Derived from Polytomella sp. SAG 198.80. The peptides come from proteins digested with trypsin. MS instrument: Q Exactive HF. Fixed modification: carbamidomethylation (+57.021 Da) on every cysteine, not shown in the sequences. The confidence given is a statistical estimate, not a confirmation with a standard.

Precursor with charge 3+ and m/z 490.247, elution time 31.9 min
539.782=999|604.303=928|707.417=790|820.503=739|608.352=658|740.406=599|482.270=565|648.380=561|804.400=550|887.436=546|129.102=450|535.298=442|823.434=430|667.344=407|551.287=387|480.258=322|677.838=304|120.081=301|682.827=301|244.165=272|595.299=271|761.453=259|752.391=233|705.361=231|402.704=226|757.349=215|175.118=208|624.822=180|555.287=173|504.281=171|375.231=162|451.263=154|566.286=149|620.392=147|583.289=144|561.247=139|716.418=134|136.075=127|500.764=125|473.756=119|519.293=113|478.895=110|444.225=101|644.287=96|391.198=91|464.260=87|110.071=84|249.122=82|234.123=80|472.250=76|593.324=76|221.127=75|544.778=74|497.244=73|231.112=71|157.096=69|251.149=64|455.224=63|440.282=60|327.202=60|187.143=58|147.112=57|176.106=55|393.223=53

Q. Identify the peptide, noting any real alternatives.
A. NFEDQIRDIYR
Confidence: 99%

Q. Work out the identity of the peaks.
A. [(120.081, "imm. F"), (136.075, "imm. Y"), (175.118, "y(1)"), (234.123, "a(2)"), (451.263, "y(3)"), (473.756, "y(7)-NH3++"), (482.270, "y(7)++"), (539.782, "y(8)++"), (566.286, "y(4)"), (595.299, "y(9)-H2O++"), (604.303, "y(9)++"), (677.838, "y(10)++"), (705.361, "y(5)-NH3")]

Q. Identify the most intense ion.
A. Peak at m/z 539.782, assigned y(8)++: the last 8 residues (DQIRDIYR), charge 2+.

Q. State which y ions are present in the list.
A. y1, y3, y4, y7, y8, y9 and y10.

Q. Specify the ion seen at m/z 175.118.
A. m/z 175.118 is assigned as y(1), that is, the last residue (R), charge 1+.